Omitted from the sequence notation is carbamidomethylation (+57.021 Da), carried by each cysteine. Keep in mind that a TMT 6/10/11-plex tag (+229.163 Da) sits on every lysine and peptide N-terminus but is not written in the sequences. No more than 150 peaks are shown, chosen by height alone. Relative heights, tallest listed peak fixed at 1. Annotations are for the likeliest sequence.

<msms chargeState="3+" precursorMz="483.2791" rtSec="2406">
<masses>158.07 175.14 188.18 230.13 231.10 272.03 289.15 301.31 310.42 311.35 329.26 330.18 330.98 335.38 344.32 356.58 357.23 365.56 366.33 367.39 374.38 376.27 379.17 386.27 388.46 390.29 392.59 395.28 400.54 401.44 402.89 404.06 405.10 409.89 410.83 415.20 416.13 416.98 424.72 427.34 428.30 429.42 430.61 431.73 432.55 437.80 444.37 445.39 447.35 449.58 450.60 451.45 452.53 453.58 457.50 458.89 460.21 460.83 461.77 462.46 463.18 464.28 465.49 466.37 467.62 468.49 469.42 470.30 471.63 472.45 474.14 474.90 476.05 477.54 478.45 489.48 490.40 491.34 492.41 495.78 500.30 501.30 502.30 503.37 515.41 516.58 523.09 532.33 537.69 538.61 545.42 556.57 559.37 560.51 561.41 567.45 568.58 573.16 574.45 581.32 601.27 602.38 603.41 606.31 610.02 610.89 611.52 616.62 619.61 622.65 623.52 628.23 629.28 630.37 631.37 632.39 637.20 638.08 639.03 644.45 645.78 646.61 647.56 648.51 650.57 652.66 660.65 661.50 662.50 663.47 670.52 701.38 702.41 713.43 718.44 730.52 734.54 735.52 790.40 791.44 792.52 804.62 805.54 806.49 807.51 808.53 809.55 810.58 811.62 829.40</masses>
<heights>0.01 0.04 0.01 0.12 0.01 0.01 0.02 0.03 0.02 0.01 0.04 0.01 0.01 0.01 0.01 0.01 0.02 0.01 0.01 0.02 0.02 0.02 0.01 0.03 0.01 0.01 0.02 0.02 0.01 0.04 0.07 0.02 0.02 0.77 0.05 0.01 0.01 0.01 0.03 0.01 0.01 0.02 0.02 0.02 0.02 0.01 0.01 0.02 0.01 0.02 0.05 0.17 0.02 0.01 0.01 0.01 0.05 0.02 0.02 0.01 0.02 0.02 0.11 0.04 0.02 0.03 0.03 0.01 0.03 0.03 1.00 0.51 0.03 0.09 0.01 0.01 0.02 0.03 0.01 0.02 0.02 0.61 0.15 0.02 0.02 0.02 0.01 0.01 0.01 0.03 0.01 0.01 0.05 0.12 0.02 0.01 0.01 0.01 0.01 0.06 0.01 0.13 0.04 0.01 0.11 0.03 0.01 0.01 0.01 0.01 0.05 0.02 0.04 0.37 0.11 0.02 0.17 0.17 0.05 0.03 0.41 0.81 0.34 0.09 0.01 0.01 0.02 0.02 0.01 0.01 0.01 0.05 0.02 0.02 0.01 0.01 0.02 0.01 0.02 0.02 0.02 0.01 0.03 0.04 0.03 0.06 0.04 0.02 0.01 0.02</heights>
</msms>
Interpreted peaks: y1 at 175.14, b1 at 329.26, b2 at 386.27, y5 2+ at 409.89, y6-H2O 2+ at 465.49, y6 2+ at 474.14, precursor-H2O 3+ at 477.54, b3 at 501.30, b3 isotope at 502.30, y8 2+ at 560.51, y3-NH3 at 602.38, y3-NH3 isotope at 603.41, b4 at 630.37, b4 isotope at 631.37, b8 2+ at 637.20, b5 at 701.38, b5 isotope at 702.41
Peptide candidates:
#1 VGDEAQSKR: near certain, 99%
Elemental formula: C55[13C]8H108N16[15N]2O20; Precursor mass error: -2.9 ppm; Intensity explained: 43%; Backbone bonds with an ion: 6 of 8; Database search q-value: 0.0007; Neutral mass: 1446.815 Da; Cleavage: one end was not made by the enzyme; Order not shown by the fragments: Q6-K8

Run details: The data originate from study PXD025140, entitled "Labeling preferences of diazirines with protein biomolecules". The sample was obtained from Homo sapiens. Experimental condition: strain: SK-N-SH; material: cells; extract: streptavidin enrichment of probe-labelled proteins, tryptic peptides; fraction: fraction 3. The digesting enzyme was trypsin. Fragmentation by CID; spectra measured on Orbitrap Fusion. Low-resolution MS/MS; allow 0.5 m/z on fragment masses.